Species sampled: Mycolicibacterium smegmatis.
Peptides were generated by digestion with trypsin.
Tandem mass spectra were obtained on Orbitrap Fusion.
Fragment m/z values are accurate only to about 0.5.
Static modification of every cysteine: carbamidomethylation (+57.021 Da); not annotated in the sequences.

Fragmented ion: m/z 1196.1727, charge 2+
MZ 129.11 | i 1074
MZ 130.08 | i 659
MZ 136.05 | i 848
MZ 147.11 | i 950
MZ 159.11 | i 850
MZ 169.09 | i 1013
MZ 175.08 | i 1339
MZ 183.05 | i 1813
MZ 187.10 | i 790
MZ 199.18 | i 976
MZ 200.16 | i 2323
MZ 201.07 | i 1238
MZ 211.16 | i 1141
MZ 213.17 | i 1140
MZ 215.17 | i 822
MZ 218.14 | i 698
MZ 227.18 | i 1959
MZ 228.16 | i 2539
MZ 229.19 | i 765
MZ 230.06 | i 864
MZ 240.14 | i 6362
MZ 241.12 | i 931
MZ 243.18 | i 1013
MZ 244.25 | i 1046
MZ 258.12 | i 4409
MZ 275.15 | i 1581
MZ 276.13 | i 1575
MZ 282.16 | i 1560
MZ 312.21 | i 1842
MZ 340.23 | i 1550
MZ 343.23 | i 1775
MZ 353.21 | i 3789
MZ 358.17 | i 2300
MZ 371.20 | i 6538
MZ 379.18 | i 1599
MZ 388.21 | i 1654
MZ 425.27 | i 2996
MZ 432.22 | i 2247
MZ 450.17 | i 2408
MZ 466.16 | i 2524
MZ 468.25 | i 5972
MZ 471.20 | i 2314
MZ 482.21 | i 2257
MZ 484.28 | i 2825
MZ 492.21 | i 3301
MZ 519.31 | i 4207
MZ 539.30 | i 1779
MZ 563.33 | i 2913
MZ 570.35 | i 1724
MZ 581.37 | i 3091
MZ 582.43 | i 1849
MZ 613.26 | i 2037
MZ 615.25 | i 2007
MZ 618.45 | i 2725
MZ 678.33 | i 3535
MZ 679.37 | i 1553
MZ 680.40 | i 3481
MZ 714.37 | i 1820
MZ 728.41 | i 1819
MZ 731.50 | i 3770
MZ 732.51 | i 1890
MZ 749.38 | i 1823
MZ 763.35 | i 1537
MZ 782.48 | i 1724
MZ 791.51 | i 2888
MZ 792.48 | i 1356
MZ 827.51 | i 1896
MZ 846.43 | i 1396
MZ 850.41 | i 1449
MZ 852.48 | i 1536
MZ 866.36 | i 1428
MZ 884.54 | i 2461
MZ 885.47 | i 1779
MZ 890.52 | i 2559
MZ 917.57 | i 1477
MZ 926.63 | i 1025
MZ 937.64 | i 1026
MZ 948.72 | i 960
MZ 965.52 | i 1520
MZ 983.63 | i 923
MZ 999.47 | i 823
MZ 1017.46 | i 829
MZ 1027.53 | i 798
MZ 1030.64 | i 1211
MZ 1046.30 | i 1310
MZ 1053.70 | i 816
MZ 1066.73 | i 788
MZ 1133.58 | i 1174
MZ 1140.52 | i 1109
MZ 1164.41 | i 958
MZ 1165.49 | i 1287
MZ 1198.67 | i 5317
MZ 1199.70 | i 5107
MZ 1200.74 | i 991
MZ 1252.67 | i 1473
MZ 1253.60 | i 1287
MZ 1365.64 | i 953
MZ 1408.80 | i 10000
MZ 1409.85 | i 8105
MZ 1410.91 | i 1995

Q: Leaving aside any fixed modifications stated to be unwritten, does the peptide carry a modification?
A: None.

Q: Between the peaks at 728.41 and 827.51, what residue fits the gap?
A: The step is 99.10; valine (V) has residue mass 99.07 and matches it.

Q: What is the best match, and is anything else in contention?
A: GSLLLEDVGVPLPALADLVSGVEK (99%)

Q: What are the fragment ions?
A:
y1-H2O: 129.11
y1: 147.11
b3-H2O: 240.14
b3: 258.12
y2: 276.13
a4: 343.23
b4-H2O: 353.21
y3-NH3: 358.17
b4: 371.20
y4: 432.22
b5: 484.28
y5: 519.31
b6: 613.26
y6: 618.45
y7-NH3: 714.37
b7: 728.41
y7: 731.50
y7 13C: 732.51
b8: 827.51
y8: 846.43
b9: 884.54
b9 13C: 885.47
y9: 917.57
b10-H2O: 965.52
b10: 983.63
y10: 1030.64
y12: 1198.67
y14: 1408.80
y14 13C: 1409.85

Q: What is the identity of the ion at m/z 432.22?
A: Assignment for m/z 432.22: y4, i.e. the last 4 residues (GVEK), charge 1+.